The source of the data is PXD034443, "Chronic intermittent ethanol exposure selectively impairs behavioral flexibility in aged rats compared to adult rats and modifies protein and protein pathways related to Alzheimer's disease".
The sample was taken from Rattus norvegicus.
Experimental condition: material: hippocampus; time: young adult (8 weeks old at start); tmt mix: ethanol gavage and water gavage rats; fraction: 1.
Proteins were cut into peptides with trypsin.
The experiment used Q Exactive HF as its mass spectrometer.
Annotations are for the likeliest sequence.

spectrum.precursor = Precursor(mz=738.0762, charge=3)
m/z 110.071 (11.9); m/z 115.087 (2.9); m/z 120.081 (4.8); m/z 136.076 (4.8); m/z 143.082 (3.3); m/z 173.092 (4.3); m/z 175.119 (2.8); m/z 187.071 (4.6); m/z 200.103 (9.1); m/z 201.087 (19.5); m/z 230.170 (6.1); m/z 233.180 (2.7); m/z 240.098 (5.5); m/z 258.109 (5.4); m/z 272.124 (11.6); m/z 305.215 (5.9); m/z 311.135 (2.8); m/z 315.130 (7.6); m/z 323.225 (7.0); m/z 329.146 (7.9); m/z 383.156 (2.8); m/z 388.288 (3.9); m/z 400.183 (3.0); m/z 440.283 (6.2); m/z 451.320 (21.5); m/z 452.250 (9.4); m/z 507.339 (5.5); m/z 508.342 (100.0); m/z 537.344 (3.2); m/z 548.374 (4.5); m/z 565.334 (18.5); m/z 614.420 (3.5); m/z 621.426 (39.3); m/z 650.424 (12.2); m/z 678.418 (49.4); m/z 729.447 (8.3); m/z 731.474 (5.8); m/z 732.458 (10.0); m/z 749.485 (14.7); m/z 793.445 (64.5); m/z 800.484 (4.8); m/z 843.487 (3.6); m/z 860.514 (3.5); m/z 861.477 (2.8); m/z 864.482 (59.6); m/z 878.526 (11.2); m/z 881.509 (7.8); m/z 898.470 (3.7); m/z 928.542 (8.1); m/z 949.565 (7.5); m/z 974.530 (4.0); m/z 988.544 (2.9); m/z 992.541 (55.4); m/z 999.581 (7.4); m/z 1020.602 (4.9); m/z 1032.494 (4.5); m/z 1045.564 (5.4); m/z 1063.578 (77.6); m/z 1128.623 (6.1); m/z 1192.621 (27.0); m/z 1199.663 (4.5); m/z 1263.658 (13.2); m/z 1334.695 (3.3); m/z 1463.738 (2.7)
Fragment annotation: 115.087: AA-CO internal, 143.082: AA internal, 173.092: AE-CO internal, 187.071: DA internal, 200.103: AQ internal, 201.087: AE internal, 240.098: EQ-H2O internal, 258.109: EQ internal, 272.124: AEA internal, 305.215: intact tag, 311.135: QAE-H2O internal, 315.130: DAQ internal, 329.146: QAE internal, 400.183: AQAE internal, 451.320: y1, 452.250: b1, 508.342: y2, 537.344: a2, 565.334: b2, 614.420: b3-CH4SO, 621.426: y3, 650.424: a3, 678.418: b3, 729.447: b4-CH4SO, 731.474: y4-H2O, 732.458: y4-NH3, 749.485: y4, 793.445: b4, 800.484: b5-CH4SO, 860.514: y5-H2O, 864.482: b5, 878.526: y5, 928.542: b6-CH4SO, 949.565: y6, 974.530: b6-H2O, 992.541: b6, 999.581: b7-CH4SO, 1020.602: y7, 1045.564: b7-H2O, 1063.578: b7, 1128.623: b8-CH4SO, 1192.621: b8, 1199.663: b9-CH4SO, 1263.658: b9, 1334.695: b10, 1463.738: b11
Peptide: (+304.21)-M(+15.99)LIDAQAEAAEQLGK(+304.21)
Estimated confidence: 0.99
PTMs: a TMTpro tag on the N-terminus, oxidation on M1 and a TMTpro tag on K15
Molecular formula: C83[13C]14H164N20[15N]4O31S
Theoretical neutral mass: 2211.2066 Da
Precursor mass error: +0.1 ppm
Explained intensity: 90%
Bond coverage: 14 of 14
From protein: Rap1 GTPase-GDP dissociation stimulator 1 (Rap1gds1, A0A0G2K1D2)
Species: Rattus norvegicus
Precursor neutral mass: 2211.207 Da